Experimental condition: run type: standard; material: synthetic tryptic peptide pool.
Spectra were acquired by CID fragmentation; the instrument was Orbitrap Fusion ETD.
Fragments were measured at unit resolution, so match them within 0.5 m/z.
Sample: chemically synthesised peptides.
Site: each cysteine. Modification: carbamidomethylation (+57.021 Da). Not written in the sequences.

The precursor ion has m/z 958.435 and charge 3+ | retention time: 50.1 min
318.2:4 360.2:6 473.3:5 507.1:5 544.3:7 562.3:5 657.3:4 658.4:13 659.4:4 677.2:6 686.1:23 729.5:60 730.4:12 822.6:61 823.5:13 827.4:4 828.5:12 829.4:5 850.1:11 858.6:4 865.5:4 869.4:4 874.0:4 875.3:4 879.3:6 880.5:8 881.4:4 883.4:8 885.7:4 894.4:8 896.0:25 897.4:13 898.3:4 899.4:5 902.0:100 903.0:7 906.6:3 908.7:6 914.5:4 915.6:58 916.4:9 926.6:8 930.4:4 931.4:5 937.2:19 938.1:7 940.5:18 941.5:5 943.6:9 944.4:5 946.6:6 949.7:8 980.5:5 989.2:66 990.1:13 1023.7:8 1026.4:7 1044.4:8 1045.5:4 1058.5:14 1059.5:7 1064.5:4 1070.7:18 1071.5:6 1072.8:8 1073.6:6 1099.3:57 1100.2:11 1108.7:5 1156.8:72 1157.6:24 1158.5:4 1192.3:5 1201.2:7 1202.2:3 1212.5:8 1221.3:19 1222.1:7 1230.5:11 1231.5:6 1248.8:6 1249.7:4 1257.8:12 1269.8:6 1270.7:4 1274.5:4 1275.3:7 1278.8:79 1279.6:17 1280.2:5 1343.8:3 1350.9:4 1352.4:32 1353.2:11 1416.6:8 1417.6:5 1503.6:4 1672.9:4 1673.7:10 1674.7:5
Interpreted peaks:
318.2	b3+
360.2	y3+
473.3	y4+
562.3	b5+
657.3	y12++
658.4	y6+
659.4	y6+ isotope
677.2	b6+
686.1	y13++
729.5	y14++ or y7+
822.6	y15++
828.5	y8+
829.4	y8+ isotope
850.1	b14-H2O++
879.3	b8-H2O+
897.4	b8+
898.3	b8+ isotope
902.0	y23+++
915.6	y16++
943.6	y9+
944.4	y9+ isotope
989.2	y17++
1023.7	b17++
1026.4	b9-H2O+
1044.4	b9+
1045.5	b9+ isotope
1058.5	y10+
1059.5	y10+ isotope
1070.7	y18++
1099.3	y19++
1108.7	b19++
1156.8	y20++
1157.6	y11+
1158.5	y11+ isotope
1201.2	b21++
1212.5	b10-H2O+
1221.3	y21++
1230.5	b10+
1231.5	b10+ isotope
1257.8	b22++
1278.8	y22++
1352.4	y23++
1416.6	b11+
1417.6	b11+ isotope
1503.6	b12+
First choice: GIM(+15.99)DEDGYFWWSGRVDDVANALGQR (confidence 99%)
Elemental formula: C126H181N35O41S; Explained intensity: 70%; Bond coverage: 19 of 24; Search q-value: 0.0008; Precursor neutral mass: 2872.283 Da; Order not shown by the fragments: G1-I2, V18-A19, N20-A21, G23-R25